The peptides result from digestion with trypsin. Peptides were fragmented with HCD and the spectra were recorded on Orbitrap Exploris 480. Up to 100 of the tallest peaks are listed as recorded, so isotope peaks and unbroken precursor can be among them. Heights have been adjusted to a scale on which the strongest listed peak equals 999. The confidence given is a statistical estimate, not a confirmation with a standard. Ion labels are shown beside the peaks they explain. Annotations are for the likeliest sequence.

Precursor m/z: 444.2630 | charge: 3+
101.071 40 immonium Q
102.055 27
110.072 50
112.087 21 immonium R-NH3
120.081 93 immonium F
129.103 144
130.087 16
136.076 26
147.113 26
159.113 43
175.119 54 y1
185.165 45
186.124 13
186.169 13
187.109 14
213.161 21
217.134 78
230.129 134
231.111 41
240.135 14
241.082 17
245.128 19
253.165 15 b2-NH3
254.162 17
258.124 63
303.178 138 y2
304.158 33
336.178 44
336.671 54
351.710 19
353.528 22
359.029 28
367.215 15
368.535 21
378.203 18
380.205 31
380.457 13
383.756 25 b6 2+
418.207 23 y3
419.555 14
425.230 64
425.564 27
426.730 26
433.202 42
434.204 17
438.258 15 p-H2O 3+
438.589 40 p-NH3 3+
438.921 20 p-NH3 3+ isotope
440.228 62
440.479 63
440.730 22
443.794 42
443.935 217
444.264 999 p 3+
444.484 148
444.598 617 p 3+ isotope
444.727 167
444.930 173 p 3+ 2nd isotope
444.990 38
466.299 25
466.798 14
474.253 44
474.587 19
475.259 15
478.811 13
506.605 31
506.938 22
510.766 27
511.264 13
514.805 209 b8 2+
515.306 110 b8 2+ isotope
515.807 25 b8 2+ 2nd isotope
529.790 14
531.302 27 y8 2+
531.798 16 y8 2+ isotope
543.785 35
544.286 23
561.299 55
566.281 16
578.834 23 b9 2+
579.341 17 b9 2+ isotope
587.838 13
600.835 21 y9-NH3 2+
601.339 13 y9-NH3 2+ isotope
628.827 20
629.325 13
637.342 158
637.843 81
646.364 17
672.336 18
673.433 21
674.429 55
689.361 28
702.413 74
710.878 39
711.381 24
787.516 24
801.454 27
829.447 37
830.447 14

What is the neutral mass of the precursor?
Neutral mass = 3 × (m/z − 1.00728) = 1329.767 Da.

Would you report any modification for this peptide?
Yes (deamidation on N8).

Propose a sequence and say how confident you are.
IRVLQRFN[+0.9840]QR, 98%

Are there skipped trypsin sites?
2, located after R2 and R6.